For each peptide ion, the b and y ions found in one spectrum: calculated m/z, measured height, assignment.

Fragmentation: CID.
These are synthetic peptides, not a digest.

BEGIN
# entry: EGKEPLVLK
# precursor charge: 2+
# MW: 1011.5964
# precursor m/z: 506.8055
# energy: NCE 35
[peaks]
(147.113,43) y1
(187.071,12) b2
(260.197,196) y2
(271.134,9) b5 2+
(285.205,16) y5 2+
(315.166,55) b3
(359.265,68) y3
(377.211,26) b7 2+
(413.773,280) y7 2+
(433.753,64) b8 2+
(442.284,738) y8 2+
(444.209,166) b4
(472.349,47) y4
(541.262,14) b5
(569.402,999) y5
(654.346,32) b6
(698.445,366) y6
(753.414,132) b7
(826.540,28) y7
(866.498,177) b8
(883.561,38) y8
END

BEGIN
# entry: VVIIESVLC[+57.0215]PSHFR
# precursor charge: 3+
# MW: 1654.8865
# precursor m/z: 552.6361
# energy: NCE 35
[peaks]
(175.119,6) y1
(199.144,272) b2
(230.127,3) y3 2+
(312.228,99) b3
(322.169,90) y5 2+
(322.187,90) y2
(402.185,57) y6 2+
(425.312,48) b4
(459.246,64) y3
(508.261,41) y8 2+
(546.278,10) y4
(616.298,455) y10 2+
(641.387,9) b6
(643.331,119) y5
(667.860,6) b12 2+
(672.840,999) y11 2+
(740.455,11) b7
(741.395,19) b13 2+
(778.916,166) y13 2+
(803.362,13) y6
(853.539,20) b8
(916.446,9) y7
(1013.570,19) b9
(1015.514,1) y8
(1102.546,2) y9
(1231.589,1) y10
END

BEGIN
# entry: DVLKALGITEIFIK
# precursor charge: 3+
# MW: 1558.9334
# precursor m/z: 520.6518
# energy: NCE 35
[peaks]
(147.113,8) y1
(204.136,1) y3 2+
(215.103,203) b2
(260.197,105) y2
(264.163,4) b5 2+
(320.705,12) b6 2+
(325.200,17) y5 2+
(328.187,50) b3
(349.216,30) b7 2+
(375.723,774) y6 2+
(405.758,254) b8 2+
(407.265,198) y3
(432.265,86) y7 2+
(456.282,249) b4
(460.776,59) y8 2+
(520.349,5) y4
(527.319,16) b5
(552.837,24) y10 2+
(577.345,116) b11 2+
(616.884,125) y11 2+
(640.403,107) b6
(649.392,424) y5
(650.879,237) b12 2+
(673.426,999) y12 2+
(697.424,393) b7
(707.421,142) b13 2+
(722.961,8) y13 2+
(750.440,590) y6
(810.508,354) b8
(863.524,7) y7
(911.556,29) b9
(920.545,18) y8
(1033.629,1) y9
(1040.599,21) b10
(1104.666,3) y10
(1153.683,5) b11
(1300.751,7) b12
END

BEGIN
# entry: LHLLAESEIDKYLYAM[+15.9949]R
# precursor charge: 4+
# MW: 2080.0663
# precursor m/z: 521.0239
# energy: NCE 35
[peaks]
(175.119,8) y1
(197.099,24) y3 2+
(239.163,2) b4 2+
(251.150,30) b2
(274.681,6) b5 2+
(278.631,146) y4 2+
(320.837,5) y7 3+
(322.154,63) y2
(335.173,33) y5 2+
(339.203,86) b6 2+
(364.234,26) b3
(382.719,50) b7 2+
(393.191,332) y3
(396.874,94) y9 3+
(416.705,12) y6 2+
(417.231,9) b11 3+
(439.888,35) y10 3+
(447.240,139) b8 2+
(468.899,288) y11 3+
(471.586,35) b12 3+
(477.318,31) b4
(480.752,29) y7 2+
(503.782,207) b9 2+
(509.280,241) b13 3+
(511.913,22) y12 3+
(538.266,345) y8 2+
(548.355,86) b5
(556.255,543) y4
(561.295,16) b10 2+
(563.635,146) b14 3+
(573.287,11) y14 3+
(587.314,35) b15 3+
(594.808,547) y9 2+
(610.982,17) y15 3+
(625.343,192) b11 2+
(636.326,14) b16 3+
(656.668,4) y16 3+
(659.329,177) y10 2+
(669.339,23) y5
(677.398,161) b6
(702.845,259) y11 2+
(706.875,999) b12 2+
(763.417,603) b13 2+
(764.430,125) b7
(802.885,3) y13 2+
(832.402,9) y6
(844.948,73) b14 2+
(859.427,1) y14 2+
(893.473,61) b8
(953.985,1) b16 2+
(960.497,1) y7
(1006.557,3) b9
(1121.584,1) b10
(1249.679,5) b11
(1412.742,2) b12
END

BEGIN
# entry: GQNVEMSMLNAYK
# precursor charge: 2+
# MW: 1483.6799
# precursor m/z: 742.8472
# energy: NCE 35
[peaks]
(300.130,73) b3
(310.176,72) y2
(370.194,6) y6 2+
(381.213,112) y3
(399.199,222) b4
(479.230,7) y8 2+
(495.256,343) y4
(528.241,109) b5
(593.286,29) y10 2+
(608.340,160) y5
(650.307,101) y11 2+
(659.282,159) b6
(714.336,34) y12 2+
(739.381,1) y6
(826.413,454) y7
(877.354,72) b8
(957.453,455) y8
(990.438,178) b9
(1086.496,999) y9
(1104.481,62) b10
(1175.518,105) b11
(1185.564,132) y10
(1299.607,183) y11
(1338.582,102) b12
END

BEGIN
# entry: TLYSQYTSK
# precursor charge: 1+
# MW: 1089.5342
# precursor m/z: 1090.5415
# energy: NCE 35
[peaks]
(335.193,58) y3
(378.202,31) b3
(465.234,56) b4
(498.256,662) y4
(593.293,171) b5
(626.314,157) y5
(713.346,942) y6
(756.356,478) b6
(857.404,165) b7
(876.410,999) y7
(944.436,105) b8
(989.494,67) y8
END

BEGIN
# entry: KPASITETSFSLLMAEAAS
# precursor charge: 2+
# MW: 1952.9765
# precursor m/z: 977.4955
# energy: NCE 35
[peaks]
(377.167,44) y4
(384.224,28) b4
(448.204,100) y5
(458.243,13) b9 2+
(497.308,173) b5
(575.293,10) b11 2+
(579.244,150) y6
(598.356,137) b6
(688.377,36) b13 2+
(692.328,245) y7
(727.398,336) b7
(789.416,400) b15 2+
(805.412,153) y8
(828.446,417) b8
(853.937,999) b16 2+
(892.444,124) y9
(1039.513,125) y10
(1062.547,367) b10
(1126.545,117) y11
(1149.579,542) b11
(1227.593,106) y12
(1262.663,535) b12
(1356.635,177) y13
(1375.747,674) b13
(1457.683,110) y14
(1506.787,615) b14
(1570.767,15) y15
(1577.824,317) b15
(1657.799,26) y16
(1706.867,86) b16
(1728.836,36) y17
(1777.904,13) b17
(1825.889,12) y18
END

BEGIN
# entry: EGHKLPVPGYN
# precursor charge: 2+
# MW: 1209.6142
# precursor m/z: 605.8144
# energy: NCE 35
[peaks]
(187.071,2) b2
(283.158,1) b5 2+
(296.124,40) y2
(324.130,34) b3
(353.146,18) y3
(381.219,3) b7 2+
(429.745,11) b8 2+
(444.253,3) y8 2+
(450.198,999) y4
(452.225,51) b4
(458.256,11) b9 2+
(512.782,237) y9 2+
(539.788,326) b10 2+
(541.293,45) y10 2+
(549.267,32) y5
(565.309,97) b5
(646.320,98) y6
(662.362,8) b6
(759.404,72) y7
(761.430,626) b7
(858.483,13) b8
(887.499,69) y8
(915.505,15) b9
(1024.557,5) y9
(1078.568,21) b10
(1081.579,2) y10
END

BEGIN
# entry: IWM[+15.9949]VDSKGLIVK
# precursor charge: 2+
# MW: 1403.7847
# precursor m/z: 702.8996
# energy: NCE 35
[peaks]
(246.181,73) y2
(300.171,69) b2
(329.237,38) y6 2+
(359.265,100) y3
(430.266,89) y8 2+
(447.206,135) b3
(467.229,46) b8 2+
(472.349,46) y4
(523.771,155) b9 2+
(529.371,130) y5
(546.274,999) b4
(553.318,396) y10 2+
(580.313,251) b10 2+
(629.847,80) b11 2+
(646.358,544) y11 2+
(657.466,110) y6
(661.301,121) b5
(744.498,191) y7
(748.333,21) b6
(859.525,251) y8
(876.428,40) b7
(933.450,31) b8
(958.593,359) y9
(1046.534,131) b9
(1105.629,305) y10
(1159.618,217) b10
(1258.686,193) b11
(1291.708,8) y11
END

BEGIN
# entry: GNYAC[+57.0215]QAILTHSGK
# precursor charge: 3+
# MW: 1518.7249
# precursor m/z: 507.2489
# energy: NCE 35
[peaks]
(147.113,1) y1
(172.072,50) b2
(204.134,1) y2
(214.616,1) y4 2+
(265.140,4) y5 2+
(291.166,13) y3
(321.682,22) y6 2+
(335.135,74) b3
(378.224,18) y7 2+
(406.172,21) b4
(413.743,13) y8 2+
(428.225,9) y4
(477.772,54) y9 2+
(529.273,14) y5
(557.787,881) y10 2+
(566.203,7) b5
(593.306,600) y11 2+
(642.357,28) y6
(658.806,8) b12 2+
(674.838,999) y12 2+
(694.261,4) b6
(731.859,2) y13 2+
(755.441,11) y7
(765.298,4) b7
(826.478,3) y8
(878.383,2) b8
(954.537,1) y9
(991.467,1) b9
(1114.567,1) y10
END